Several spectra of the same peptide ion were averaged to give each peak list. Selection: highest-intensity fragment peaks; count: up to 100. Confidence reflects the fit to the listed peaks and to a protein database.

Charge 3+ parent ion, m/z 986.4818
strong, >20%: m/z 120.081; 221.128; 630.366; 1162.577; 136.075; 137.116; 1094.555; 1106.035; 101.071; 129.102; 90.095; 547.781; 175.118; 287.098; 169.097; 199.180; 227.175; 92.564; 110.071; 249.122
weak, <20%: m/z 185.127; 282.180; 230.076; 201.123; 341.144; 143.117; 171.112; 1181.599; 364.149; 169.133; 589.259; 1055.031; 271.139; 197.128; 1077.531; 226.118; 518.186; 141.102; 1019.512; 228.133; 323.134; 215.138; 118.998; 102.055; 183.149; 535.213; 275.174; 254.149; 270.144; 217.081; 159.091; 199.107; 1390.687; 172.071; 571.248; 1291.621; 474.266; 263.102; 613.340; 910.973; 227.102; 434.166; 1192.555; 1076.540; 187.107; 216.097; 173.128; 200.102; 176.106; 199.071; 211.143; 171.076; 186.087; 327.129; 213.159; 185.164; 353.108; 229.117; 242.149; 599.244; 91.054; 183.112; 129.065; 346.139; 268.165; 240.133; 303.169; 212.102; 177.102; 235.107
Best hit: TFDNGVICASEQSVVVVDSVYDAVRER (confidence 90%)
Modified residues: none | Chemical formula: C126H201N35O45S | Calculated mass: 2956.4237 Da | Matched intensity: 45% | Organism: Escherichia coli | Residues the ladder does not order: T1-F2, N4-G5, C8-E11, Q12-D18, S19-D22, A23-E26
What each peak is:
immonium Q: 101.071
immonium E: 102.055
immonium F: 120.081
immonium Y: 136.075
y1: 175.118
a2: 221.128
b2: 249.122
internal NGV: 271.139
internal DNG: 287.098
b3-H2O: 346.139
b3: 364.149
internal FDNG: 434.166
b5-NH3: 518.186
b5: 535.213
y9^2: 547.781
y5-NH3: 613.340
y5: 630.366
y16^2: 910.973
y9-H2O: 1076.540
y9-NH3: 1077.531
y9: 1094.555
y20^2: 1106.035
y21^2: 1162.577
y10-NH3: 1192.555
y11-NH3: 1291.621
y12-NH3: 1390.687

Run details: Origin (species): Escherichia coli. The technique used to fragment the peptides was HCD.